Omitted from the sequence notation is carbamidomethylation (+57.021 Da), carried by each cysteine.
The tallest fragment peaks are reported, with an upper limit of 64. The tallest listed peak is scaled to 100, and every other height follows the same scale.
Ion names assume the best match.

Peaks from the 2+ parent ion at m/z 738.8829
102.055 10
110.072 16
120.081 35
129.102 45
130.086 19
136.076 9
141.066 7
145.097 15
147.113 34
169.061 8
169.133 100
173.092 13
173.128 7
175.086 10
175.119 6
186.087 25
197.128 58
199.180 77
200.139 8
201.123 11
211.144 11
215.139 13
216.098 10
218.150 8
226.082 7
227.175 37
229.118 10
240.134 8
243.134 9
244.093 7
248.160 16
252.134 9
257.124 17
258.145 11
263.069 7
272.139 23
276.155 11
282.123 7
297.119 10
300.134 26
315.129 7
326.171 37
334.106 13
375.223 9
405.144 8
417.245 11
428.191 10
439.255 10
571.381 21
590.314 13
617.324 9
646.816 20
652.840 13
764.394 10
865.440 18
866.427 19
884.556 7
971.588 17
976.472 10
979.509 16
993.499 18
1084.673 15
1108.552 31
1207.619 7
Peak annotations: y1 +K = 147.113, y2 +E = 276.155, y3 +V = 375.223, y5 +SQ = 590.314, y7 +EF = 866.427, y8 +L = 979.509, y9 +E = 1108.552, y10 +V = 1207.619, y11^2 +P = 652.840, b2 +AT = 173.092, y1-H2O = 129.102, y1-NH3 = 130.086, y2-H2O = 258.145, b3-H2O = 252.134, a2 = 145.097, internal PVE = 326.171, internal PVEL = 439.255, imm E = 102.055, imm F = 120.081
Top hit: ATPVELEFSQVEK
Probability correct: 0.99
PTMs: none
Chemical formula: C66H105N15O23
Intensity explained: 32%
Cleavages seen: 9 of 12
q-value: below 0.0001
Organism: Aliivibrio salmonicida
Observed mass: 1475.751 Da
Residues whose order the peaks leave open: A1-T2, E7-F8, S9-Q10
Likely co-fragmented peptide: LLENAAADM(ox)AIISGQKPLITK (3+), giving b2 = 227.175, y2 = 248.160, y5 = 571.381, y8 = 884.556, y9 = 971.588, y10 = 1084.673

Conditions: The sample under study is from Aliivibrio salmonicida LFI1238. Conditions of this sample: strain: LFI1238; medium: minimal medium with 1% beta-chitin as sole carbon source; time: mid-exponential phase. Proteolysis: trypsin. MS instrument: Q Exactive | fragmentation: HCD.